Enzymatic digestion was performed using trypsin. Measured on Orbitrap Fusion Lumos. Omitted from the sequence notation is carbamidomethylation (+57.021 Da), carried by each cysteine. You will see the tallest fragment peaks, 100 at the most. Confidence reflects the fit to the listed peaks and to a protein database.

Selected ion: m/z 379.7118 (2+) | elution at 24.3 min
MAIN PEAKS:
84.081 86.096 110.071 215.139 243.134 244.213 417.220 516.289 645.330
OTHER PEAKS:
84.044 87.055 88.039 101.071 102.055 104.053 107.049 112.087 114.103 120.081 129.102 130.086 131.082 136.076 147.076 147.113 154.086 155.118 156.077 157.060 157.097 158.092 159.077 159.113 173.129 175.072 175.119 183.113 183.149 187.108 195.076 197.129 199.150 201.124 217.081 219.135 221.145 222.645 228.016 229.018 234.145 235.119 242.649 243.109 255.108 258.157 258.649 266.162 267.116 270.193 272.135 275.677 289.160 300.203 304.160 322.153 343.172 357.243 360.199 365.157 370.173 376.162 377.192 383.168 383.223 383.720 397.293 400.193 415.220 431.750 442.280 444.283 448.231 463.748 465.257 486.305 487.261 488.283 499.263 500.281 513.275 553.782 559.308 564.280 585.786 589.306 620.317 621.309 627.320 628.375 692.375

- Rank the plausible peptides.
  IEVGANR
Confidence: very high, 99%

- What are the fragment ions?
  84.044 = Imm-E-H2O, 86.096 = Imm-L/I, 87.055 = Imm-N, 102.055 = Imm-E, 112.087 = Imm-R-NH3, 129.102 = int VG-CO, 157.097 = int VG, 158.092 = y(1)-NH3, 175.119 = y(1), 215.139 = a(2), 243.109 = int GAN, 243.134 = b(2), 258.649 = y(5)(2+), 272.135 = y(2)-NH3, 289.160 = y(2), 343.172 = y(3)-NH3, 360.199 = y(3), 400.193 = y(4)-NH3, 417.220 = y(4), 499.263 = y(5)-NH3, 516.289 = y(5), 627.320 = y(6)-H2O, 645.330 = y(6)

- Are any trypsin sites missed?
  None were missed.

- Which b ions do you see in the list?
  b2.

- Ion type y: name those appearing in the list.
  y1, y2, y3, y4, y5 and y6.